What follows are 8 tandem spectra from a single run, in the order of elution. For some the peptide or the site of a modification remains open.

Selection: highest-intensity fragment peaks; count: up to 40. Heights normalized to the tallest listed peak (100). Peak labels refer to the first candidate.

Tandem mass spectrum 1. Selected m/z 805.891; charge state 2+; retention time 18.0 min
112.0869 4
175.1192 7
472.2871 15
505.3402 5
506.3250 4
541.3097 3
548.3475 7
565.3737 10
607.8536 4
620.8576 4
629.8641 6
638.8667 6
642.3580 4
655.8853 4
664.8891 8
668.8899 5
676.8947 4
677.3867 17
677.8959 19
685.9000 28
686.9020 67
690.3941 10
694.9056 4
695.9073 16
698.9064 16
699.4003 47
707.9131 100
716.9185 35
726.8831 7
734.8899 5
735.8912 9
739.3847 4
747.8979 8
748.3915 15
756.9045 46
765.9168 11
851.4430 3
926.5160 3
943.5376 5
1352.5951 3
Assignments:
  175.1192 y1
  472.2871 y4
  548.3475 b2
  541.3097 y5-H3PO4
  642.3580 y6-H3PO4
  756.9045 precursor-H3PO4++
  112.0869 imm. R-NH3
Ranking:
* [TMTpro]-SRS[Phospho]RTS[Phospho]PVTR [0.70]
* [TMTpro]-S[Phospho]RSRTS[Phospho]PVTR [0.10]
Localization is not certain.
Neutral mass: 1609.767 Da

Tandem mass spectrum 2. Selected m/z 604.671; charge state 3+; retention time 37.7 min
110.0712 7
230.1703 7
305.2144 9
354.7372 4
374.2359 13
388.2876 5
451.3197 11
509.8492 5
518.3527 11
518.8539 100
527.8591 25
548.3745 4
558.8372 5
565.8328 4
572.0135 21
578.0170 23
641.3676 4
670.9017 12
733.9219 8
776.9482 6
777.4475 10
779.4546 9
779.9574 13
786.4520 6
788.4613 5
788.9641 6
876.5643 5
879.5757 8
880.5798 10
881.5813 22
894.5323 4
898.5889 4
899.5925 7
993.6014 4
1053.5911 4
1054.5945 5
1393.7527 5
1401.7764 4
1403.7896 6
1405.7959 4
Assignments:
  451.3197 y1
  354.7372 y3++
  894.5323 y5
  993.6014 y6
  565.8328 y7++
  670.9017 y9++
  572.0135 precursor-H3PO4+++
  110.0712 imm. H
  305.2144 intact tag
Ranking:
* [TMTpro]-S[Phospho]PLHVGETRK[TMTpro] [0.99]
Cleavages seen: 6 of 9; Source protein: Transcription intermediary factor 1-alpha (TRIM24, O15164); Position in protein: 811-820; Neutral mass: 1810.991 Da; Residues the ladder does not order: P2-L3, G6-E7, T8-R9

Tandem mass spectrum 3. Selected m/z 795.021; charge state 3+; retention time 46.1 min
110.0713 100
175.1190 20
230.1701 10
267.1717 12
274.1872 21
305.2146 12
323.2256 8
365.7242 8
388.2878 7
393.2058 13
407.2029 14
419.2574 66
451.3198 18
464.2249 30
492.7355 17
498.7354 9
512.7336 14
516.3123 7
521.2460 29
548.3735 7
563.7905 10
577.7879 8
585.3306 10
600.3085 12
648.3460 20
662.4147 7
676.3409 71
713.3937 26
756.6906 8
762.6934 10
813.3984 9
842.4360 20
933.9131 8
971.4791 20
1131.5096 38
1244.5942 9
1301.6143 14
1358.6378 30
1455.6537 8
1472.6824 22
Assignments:
  175.1190 y1
  274.1872 y2
  419.2574 b1
  516.3123 b2
  676.3409 b3
  813.3984 b4
  407.2029 b4++
  464.2249 b5++
  492.7355 b6++
  521.2460 b7++
  577.7879 b8++
  600.3085 y5-H3PO4
  713.3937 y6-H3PO4
  842.4360 y7-H3PO4
  971.4791 y8-H3PO4
  1131.5096 y9-H3PO4
  1244.5942 y10-H3PO4
  1301.6143 y11-H3PO4
  1358.6378 y12-H3PO4
  1472.6824 y13-H3PO4
  933.9131 y16-H3PO4++
  512.7336 b7-NH3++
  648.3460 a3
  110.0713 imm. H
  305.2146 intact tag
Ranking:
* [TMTpro]-NPC[Carbamidomethyl]HNGGLC[Carbamidomethyl]EEIS[Phospho]QEVR [0.99]
Cleavages seen: 10 of 16; Source protein: Lactadherin (MFGE8, Q08431); Position in protein: 30-46; Neutral mass: 2382.041 Da; Residues the ladder does not order: C9-E15

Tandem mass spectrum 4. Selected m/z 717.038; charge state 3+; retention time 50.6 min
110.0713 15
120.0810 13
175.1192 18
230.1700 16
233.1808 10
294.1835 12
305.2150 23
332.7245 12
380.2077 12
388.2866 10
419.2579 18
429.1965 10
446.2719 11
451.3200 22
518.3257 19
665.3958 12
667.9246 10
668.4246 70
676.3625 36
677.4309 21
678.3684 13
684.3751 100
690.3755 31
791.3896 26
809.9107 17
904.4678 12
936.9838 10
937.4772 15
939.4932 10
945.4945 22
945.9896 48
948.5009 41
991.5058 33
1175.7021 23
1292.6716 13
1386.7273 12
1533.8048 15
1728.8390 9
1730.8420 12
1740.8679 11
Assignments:
  451.3200 y1
  332.7245 y3++
  1730.8420 y13
  419.2579 b1
  518.3257 b2
  665.3958 b3
  1386.7273 y11-H3PO4
  1533.8048 y12-H3PO4
  684.3751 precursor-H3PO4+++
  120.0810 imm. F
  305.2150 intact tag
Ranking:
* [TMTpro]-NVFSS[Phospho]SGTSFSGRK[TMTpro] [0.20]
* [TMTpro]-NVFSSSGTSFS[Phospho]GRK[TMTpro] [0.20]
* [TMTpro]-NVFS[Phospho]SSGTSFSGRK[TMTpro] [0.15]
* [TMTpro]-NVFSSS[Phospho]GTSFSGRK[TMTpro] [0.15]
Localization is not certain.
Neutral mass: 2148.092 Da

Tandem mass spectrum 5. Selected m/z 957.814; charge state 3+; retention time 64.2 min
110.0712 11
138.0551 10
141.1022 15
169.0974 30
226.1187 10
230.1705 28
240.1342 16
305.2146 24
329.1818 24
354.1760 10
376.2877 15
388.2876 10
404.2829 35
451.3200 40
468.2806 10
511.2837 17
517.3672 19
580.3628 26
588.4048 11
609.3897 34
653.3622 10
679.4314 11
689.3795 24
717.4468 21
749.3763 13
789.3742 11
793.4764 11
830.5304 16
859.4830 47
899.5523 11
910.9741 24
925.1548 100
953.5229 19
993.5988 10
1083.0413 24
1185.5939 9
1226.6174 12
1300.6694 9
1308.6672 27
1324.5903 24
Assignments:
  451.3200 y1
  609.3897 y3
  953.5229 y7
  749.3763 y12++
  404.2829 b1
  517.3672 b2
  588.4048 b3
  717.4468 b4
  830.5304 b5
  993.5988 b6
  1185.5939 y20-H3PO4++
  910.9741 b14-H3PO4++
  1083.0413 b18-H3PO4++
  376.2877 a1
  925.1548 precursor-H3PO4+++
  305.2146 intact tag
Ranking:
* [TMTpro]-VLAELYVS[Phospho]DREGSDATGDGTK[TMTpro] [0.70]
* [TMTpro]-VLAELYVSDREGS[Phospho]DATGDGTK[TMTpro] [0.30]
Localization is not certain.
Source protein: Asparagine--tRNA ligase, cytoplasmic (NARS1, O43776); Position in protein: 2-22; Neutral mass: 2870.420 Da

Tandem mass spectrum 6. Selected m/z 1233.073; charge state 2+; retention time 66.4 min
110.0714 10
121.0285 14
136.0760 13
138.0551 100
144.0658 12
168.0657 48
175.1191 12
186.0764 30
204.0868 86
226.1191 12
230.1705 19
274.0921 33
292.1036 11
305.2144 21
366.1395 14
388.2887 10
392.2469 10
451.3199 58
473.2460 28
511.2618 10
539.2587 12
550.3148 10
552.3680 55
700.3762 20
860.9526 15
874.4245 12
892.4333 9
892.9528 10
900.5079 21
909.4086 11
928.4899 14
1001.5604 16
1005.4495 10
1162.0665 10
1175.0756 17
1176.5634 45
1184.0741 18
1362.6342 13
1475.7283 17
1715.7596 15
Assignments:
  175.1191 y1
  473.2460 y4
  909.4086 y8
  1176.5634 y11
  1362.6342 y12
  1475.7283 y13
  392.2469 b1
  550.3148 b3
  892.4333 b7-H3PO4
  1184.0741 precursor-H3PO4++
  136.0760 imm. Y
  305.2144 intact tag
Ranking:
* [TMTpro]-SSATS[Phospho]GDIWPGLSAYDNSPR [0.45]
* [TMTpro]-SSAT[Phospho]SGDIWPGLSAYDNSPR [0.40]
Localization is not certain.
Source protein: Bcl-2-associated transcription factor 1 (BCLAF1, Q9NYF8); Position in protein: 205-224; Neutral mass: 2464.131 Da

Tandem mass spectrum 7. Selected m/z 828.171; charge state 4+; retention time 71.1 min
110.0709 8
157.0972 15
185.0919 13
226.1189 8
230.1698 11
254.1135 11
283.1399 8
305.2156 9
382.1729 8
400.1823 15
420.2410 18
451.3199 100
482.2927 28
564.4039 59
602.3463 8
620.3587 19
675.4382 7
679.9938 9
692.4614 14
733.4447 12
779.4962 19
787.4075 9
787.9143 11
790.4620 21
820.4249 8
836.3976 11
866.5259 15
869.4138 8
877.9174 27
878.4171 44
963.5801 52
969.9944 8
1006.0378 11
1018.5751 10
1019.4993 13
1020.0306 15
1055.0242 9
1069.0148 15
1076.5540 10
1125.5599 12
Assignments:
  451.3199 y1
  564.4039 y2
  692.4614 y3
  779.4962 y4
  866.5259 y5
  963.5801 y6
  482.2927 y6++
  420.2410 b1
  620.3587 b3
  733.4447 b4
  790.4620 b5
  1018.5751 b7
  836.3976 b12++
  675.4382 y3-NH3
  602.3463 b3-H2O
  787.4075 b12-H3PO4++
  877.9174 b13-H3PO4++
  157.0972 internal-GV
  185.0919 internal-PS
  226.1189 internal-PQ
  283.1399 internal-PQG
  400.1823 internal-PSSQ
  305.2156 intact tag
  787.9143 b12-H3PO4++ 13C
  878.4171 b13-H3PO4++ 13C
Ranking:
* [TMTpro]-DLSLGLDDS[Phospho]RTNT[Phospho]PQGVLPSSQLK[TMTpro] [0.75]
* [TMTpro]-DLSLGLDDSRT[Phospho]NT[Phospho]PQGVLPSSQLK[TMTpro] [0.20]
Localization is not certain.
Source protein: Cyclin-dependent kinase 13 (CDK13, Q14004); Position in protein: 1046-1069; Neutral mass: 3308.655 Da

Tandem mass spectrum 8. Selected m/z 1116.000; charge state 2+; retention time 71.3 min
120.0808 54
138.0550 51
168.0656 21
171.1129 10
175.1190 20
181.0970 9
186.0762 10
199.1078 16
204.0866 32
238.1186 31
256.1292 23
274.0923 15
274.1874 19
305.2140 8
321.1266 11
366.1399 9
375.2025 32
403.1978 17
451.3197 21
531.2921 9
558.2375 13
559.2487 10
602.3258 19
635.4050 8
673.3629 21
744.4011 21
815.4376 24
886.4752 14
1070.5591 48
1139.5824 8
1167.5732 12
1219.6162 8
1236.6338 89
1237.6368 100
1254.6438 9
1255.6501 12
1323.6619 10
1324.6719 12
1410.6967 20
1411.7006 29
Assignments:
  175.1190 y1
  274.1874 y2
  531.2921 y4
  602.3258 y5
  673.3629 y6
  744.4011 y7
  815.4376 y8
  886.4752 y9
  1070.5591 y11
  321.1266 b2
  1139.5824 y12-H3PO4
  1236.6338 y13-H3PO4
  1323.6619 y14-H3PO4
  1410.6967 y15-H3PO4
  558.2375 b5-H2O
  171.1129 internal-PT-CO
  181.0970 internal-PT-H2O
  199.1078 internal-PT
  238.1186 internal-PTG-H2O
  256.1292 internal-PTG
  403.1978 internal-FPTG
  120.0808 imm. F
  1237.6368 y13-H3PO4 13C
  1324.6719 y14-H3PO4 13C
  1411.7006 y15-H3PO4 13C
Ranking:
* [Acetyl]-MFPTGFSSPS[Phospho]PSAAAAAQEVR [0.80]
* [Acetyl]-MFPTGFSS[Phospho]PSPSAAAAAQEVR [0.20]
Localization is not certain.
Source protein: Isoform 2 of Cullin-4B (CUL4B, Q13620-1); Position in protein: 1-21; Neutral mass: 2229.985 Da

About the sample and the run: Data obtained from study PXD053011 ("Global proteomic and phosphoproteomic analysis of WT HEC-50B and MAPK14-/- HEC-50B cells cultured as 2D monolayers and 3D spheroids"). Species of origin: Homo sapiens. The sample: strain: HEC-50B; material: cells; time: 12 days culture; extract: phosphopeptides (Fe-NTA enrichment); mixed conditions: wild type and MAPK14 knockout, 2D monolayer and 3D spheroid; fraction: 4. The sample was digested using trypsin. Instrument used: Orbitrap Exploris 480. Fragmentation used: HCD.